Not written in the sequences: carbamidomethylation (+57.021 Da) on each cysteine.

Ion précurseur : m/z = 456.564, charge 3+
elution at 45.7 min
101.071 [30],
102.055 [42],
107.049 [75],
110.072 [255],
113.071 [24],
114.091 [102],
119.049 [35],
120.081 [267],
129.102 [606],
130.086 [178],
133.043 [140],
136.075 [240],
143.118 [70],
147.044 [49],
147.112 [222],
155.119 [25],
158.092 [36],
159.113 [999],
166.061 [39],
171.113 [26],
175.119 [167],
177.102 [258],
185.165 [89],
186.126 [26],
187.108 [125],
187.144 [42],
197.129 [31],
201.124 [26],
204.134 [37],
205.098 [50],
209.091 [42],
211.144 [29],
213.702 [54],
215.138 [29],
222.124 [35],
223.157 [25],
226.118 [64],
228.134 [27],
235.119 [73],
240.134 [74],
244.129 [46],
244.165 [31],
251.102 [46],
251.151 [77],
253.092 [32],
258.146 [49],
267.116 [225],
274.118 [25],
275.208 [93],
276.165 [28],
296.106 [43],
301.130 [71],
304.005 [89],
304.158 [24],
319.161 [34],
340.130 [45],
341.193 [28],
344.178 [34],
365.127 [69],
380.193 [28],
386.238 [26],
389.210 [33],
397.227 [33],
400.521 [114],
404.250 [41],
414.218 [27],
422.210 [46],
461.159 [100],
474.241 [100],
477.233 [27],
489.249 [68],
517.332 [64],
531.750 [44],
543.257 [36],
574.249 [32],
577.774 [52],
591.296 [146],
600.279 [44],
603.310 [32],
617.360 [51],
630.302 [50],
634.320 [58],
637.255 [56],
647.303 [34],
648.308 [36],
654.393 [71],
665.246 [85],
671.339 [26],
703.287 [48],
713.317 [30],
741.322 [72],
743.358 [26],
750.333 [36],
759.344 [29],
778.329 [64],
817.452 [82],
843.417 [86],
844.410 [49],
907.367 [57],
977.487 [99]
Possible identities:
#1 SVGFCYHIEKK [high]
Modifications: only the fixed ones | Chemical formula: C62H94N16O17S | Theoretical neutral mass: 1366.6704 Da | Intensity explained: 51% | Source protein: Ribosomal protein L11 methyltransferase (prmA, A0AAI8MLN7) | Protein positions: 119-129 | Neutral mass: 1366.670 Da | Order not fixed by the main ion series: S1-V2
Assigned peaks: 159.113 (a2); 129.102 (y1-H2O); 120.081 (F immonium); 110.072 (H immonium); 136.075 (Y immonium); 147.112 (y1); 130.086 (y1-NH3); 591.296 (y9++); 133.043 (C(cam) immonium); 187.108 (b2); 461.159 (int CYH); 977.487 (y7); 275.208 (y2); 817.452 (y6); 654.393 (y5); 365.127 (int GFC); 489.249 (y7++); 517.332 (y4); 226.118 (b3-H2O); 244.129 (b3); 102.055 (E immonium); 404.250 (y3); 543.257 (int YHIE); 380.193 (int HIE); 386.238 (y3-H2O)

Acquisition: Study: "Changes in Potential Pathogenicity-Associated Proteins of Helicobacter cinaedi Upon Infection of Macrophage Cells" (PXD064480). Derived from Helicobacter cinaedi CCUG 18818 = ATCC BAA-847. Bacterial cells lysed in SDS/urea, reduced with DTT, alkylated with iodoacetamide, trypsin digested, StageTip desalted; nanoLC on 50 cm C18 column, Q Exactive HF-X DDA top-15 HCD; Mascot and X! Tandem search. Protease for the digest: trypsin.